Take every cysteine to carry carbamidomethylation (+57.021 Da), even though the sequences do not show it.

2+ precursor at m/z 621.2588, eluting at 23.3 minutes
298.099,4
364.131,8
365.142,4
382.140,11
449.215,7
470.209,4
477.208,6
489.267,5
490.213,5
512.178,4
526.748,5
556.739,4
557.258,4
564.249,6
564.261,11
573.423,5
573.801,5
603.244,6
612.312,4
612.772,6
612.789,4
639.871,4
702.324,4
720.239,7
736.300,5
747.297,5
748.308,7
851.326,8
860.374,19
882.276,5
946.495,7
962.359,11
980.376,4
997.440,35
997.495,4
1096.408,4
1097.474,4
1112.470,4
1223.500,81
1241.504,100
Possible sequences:
1. EDHIY[Phospho]LEDK (99%)
Modifications: phosphorylation on Y5; Calculated monoisotopic mass: 1240.5013 Da; Explained intensity: 54%; Backbone bonds with an ion: 6 of 8; Protein match: DBF4-type zinc finger-containing protein 2 (ZDBF2, Q9HCK1); Organism: Homo sapiens
Ion assignments:
ion	m/z
y5	747.297
y6	860.374
y7	997.440
y8	1112.470
y8²⁺	556.739
b3	382.140
b6	851.326
b7	980.376
y5-H2O²⁺	365.142
y7-H2O²⁺	490.213
b3-H2O	364.131
b4-H2O	477.208
b5-H2O	720.239
b7-H2O	962.359
p	1241.504
internal IY[Phospho]L	470.209

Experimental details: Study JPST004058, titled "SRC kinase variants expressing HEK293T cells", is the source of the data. Source organism: Homo sapiens. The sample: strain: HEK293T; material: cell lysate; extract: TiO2 phosphopeptide enrichment. For digestion, trypsin was used.